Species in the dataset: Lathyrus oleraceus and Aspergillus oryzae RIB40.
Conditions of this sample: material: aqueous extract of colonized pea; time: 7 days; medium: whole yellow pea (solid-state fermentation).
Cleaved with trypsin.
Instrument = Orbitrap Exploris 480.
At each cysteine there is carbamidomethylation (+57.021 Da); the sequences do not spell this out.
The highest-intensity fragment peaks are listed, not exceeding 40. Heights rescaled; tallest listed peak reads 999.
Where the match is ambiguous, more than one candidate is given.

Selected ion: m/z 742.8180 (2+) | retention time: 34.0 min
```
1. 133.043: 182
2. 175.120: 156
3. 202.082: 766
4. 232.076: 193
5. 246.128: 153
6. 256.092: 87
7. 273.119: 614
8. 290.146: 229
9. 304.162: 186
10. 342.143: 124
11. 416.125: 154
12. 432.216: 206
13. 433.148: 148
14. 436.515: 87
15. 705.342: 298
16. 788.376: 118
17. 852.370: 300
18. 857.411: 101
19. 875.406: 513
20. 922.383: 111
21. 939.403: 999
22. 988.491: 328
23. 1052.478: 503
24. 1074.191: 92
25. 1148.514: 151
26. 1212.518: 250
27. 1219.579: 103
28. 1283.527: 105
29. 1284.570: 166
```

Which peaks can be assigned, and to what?
175.120  y1
304.162  y2
432.216  y3
705.342  y5
852.370  y6
939.403  y7
1052.478  y8
1212.518  y9
202.082  b2
273.119  b3
433.148  b4
788.376  y6-CH4SO
875.406  y7-CH4SO
922.383  y7-NH3
988.491  y8-CH4SO
1148.514  y9-CH4SO
256.092  b3-NH3
416.125  b4-NH3
232.076  internal AC
133.043  Imm-C(cam)

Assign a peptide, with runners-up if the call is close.
SNACLSM[Oxidation]CLQER
Assignment confidence: firm, 99%

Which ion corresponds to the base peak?
m/z 939.403 is assigned as y7, that is, the last 7 residues (SMCLQER), charge 1+.

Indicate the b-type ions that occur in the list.
b2, b3 and b4.

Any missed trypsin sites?
No missed sites.